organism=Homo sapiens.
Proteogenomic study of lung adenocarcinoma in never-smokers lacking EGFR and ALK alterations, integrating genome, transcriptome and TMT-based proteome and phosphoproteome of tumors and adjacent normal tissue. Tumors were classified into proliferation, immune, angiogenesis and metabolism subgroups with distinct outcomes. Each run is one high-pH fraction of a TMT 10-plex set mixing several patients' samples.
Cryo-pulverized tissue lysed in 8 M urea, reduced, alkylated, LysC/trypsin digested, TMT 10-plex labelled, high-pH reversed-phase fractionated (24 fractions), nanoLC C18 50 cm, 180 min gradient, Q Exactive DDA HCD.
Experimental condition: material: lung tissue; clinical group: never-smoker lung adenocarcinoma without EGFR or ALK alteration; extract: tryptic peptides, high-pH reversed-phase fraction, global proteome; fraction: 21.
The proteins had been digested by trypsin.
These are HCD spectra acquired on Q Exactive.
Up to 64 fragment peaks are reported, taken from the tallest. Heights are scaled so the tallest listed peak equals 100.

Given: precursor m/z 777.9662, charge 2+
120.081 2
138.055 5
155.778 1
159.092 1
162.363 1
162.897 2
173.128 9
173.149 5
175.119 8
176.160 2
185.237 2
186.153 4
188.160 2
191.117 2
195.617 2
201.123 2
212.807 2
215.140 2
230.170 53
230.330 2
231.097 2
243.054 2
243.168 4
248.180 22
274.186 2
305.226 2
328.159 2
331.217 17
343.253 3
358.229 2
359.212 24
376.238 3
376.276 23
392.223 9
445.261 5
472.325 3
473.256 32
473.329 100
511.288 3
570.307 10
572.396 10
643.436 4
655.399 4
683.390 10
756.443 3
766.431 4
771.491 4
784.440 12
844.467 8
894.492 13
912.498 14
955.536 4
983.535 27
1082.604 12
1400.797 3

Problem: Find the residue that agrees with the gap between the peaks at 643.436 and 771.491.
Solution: Gap of 128.055 observed, consistent with residue mass 128.059 for glutamine (Q).

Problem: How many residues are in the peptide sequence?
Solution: The peptide has 10 residues.

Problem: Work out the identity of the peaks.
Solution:
473.329: y2
230.170: intact tag
473.256: b2
983.535: b7
359.212: b1
376.276: y1
331.217: a1
912.498: b6
894.492: b6-H2O
784.440: b5
1082.604: b8
572.396: y3
683.390: b4
570.307: b3
445.261: a2
655.399: a4
771.491: y5
643.436: y4
955.536: a7
766.431: b5-H2O
511.288: PLTQA internal
756.443: a5
215.140: LT internal

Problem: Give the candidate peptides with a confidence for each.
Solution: {"[+229.1629]-ENPLTQAVPK[+229.1629]": 0.99}

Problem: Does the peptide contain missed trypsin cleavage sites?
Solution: Zero missed sites.

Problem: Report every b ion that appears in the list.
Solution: b1, b2, b3, b4, b5, b6, b7 and b8.

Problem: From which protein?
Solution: Complement component C7 (C7, P10643), residues 692 to 701.

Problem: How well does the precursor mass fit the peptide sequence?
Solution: Theoretical m/z = 777.9664, thus error = -0.3 ppm.